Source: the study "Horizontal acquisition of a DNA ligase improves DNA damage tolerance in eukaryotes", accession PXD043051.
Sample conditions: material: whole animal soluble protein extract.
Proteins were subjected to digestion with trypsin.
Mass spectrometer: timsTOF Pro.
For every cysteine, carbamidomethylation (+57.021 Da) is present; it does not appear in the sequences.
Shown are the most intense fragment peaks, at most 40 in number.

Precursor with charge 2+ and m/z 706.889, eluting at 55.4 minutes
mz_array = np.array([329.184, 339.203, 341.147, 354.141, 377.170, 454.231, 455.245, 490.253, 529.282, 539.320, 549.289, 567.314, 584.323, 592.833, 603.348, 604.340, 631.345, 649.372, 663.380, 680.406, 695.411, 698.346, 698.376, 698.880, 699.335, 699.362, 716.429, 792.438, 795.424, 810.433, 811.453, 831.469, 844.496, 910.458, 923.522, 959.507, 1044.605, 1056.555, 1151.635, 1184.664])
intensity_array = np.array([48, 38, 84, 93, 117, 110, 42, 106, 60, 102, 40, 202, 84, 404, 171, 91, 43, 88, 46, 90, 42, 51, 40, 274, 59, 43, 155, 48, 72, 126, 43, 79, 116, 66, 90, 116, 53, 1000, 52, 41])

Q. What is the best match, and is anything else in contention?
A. DLKPENLLLDDK
ID confidence: 99%

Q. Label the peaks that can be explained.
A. 339.20 = b3-H2O+; 341.15 = internal PEN; 377.17 = y3+; 454.23 = internal PENL; 490.25 = y4+; 567.31 = b10-H2O++; 584.32 = y10-NH3++; 592.83 = y10++; 649.37 = y11++; 698.38 = prec-NH3++; 716.43 = y6+; 792.44 = b7-H2O+; 810.43 = b7+; 923.52 = b8+; 959.51 = y8+; 1056.56 = y9+; 1151.64 = b10+; 1184.66 = y10+

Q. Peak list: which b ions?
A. b7, b8 and b10.